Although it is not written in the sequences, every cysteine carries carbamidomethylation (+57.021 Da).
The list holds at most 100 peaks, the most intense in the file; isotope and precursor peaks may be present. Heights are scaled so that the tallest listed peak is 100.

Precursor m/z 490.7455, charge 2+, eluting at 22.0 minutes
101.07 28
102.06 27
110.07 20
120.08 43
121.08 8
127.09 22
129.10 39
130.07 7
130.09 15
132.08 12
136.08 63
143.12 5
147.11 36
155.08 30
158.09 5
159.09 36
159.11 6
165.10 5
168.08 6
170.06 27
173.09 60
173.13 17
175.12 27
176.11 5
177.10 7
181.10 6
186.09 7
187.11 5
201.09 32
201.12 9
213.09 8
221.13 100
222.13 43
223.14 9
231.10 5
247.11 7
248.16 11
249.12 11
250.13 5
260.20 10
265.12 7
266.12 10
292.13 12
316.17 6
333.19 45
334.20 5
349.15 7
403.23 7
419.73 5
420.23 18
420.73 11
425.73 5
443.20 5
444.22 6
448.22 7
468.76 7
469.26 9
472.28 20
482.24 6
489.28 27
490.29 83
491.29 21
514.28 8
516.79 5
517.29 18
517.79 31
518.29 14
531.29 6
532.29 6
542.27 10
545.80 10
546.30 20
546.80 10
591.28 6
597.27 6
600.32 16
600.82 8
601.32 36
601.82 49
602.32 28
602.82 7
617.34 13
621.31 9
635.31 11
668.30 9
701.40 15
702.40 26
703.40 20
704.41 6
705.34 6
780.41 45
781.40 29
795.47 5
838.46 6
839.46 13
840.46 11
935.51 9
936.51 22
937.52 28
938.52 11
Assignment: AEYQGVWK (0.98)
Mass error: +0.1 ppm; Precursor neutral mass: 979.476 Da; Order not shown by the fragments: A1-E2, Q4-V6
Identified fragments:
- 136.08: Imm-Y
- 173.09: a2
- 333.19: y2
- 780.41: y6
- 129.10: y1-H2O
- 159.09: Imm-W
- 147.11: y1
- 201.09: b2
- 101.07: Imm-Q
- 102.06: Imm-E
- 600.32: y5-NH3
- 130.09: y1-NH3
- 617.34: y5
- 349.15: internal YQG
- 448.22: internal YQGV
- 482.24: precursor-NH3^2
- 316.17: y2-NH3
- 334.20: y2 M+1

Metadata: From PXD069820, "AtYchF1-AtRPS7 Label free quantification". Sample: Arabidopsis thaliana. The sample: material: whole seedlings; time: 11 days old. The enzyme used for digestion was trypsin. Instrument: Orbitrap Fusion Lumos (fragmentation by HCD).